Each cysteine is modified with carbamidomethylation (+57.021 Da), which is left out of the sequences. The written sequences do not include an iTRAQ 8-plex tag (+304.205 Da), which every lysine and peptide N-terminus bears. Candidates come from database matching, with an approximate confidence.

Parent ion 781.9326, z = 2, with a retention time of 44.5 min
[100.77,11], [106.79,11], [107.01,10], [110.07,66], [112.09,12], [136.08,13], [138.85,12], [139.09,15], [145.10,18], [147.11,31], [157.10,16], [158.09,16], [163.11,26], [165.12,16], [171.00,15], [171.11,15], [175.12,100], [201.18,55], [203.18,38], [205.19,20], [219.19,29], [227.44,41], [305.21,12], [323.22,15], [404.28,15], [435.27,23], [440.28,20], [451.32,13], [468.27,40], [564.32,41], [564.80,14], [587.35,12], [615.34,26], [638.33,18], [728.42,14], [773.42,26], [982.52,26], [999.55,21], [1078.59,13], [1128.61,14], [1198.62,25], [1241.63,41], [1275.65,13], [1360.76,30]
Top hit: YFIRDEFLR
Est. probability: 99%
Modifications: only the fixed ones
Error: -3.4 ppm
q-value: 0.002
Observed mass: 1561.851 Da
Residues the ladder does not order: R4-D5
Fragment annotation: 112.09 -> imm. R-NH3, 136.08 -> imm. Y, 158.09 -> y1-NH3, 175.12 -> y1, 305.21 -> whole tag, 435.27 -> y3, 440.28 -> a1, 468.27 -> b1, 564.32 -> y4, 564.80 -> b6++, 587.35 -> a2, 615.34 -> b2, 638.33 -> b7++, 728.42 -> b3, 773.42 -> precursor-NH3++, 982.52 -> b5-NH3, 999.55 -> b5, 1078.59 -> y8-NH3, 1128.61 -> b6, 1275.65 -> b7

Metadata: The biological source of the sample is Capra hircus. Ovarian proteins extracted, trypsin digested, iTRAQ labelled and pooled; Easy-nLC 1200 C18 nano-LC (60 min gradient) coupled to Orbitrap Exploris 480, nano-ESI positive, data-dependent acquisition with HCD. Sample details: strain: Anhui white goat; material: ovary; itraq mix: prepubertal and pubertal ovaries. Enzyme: trypsin.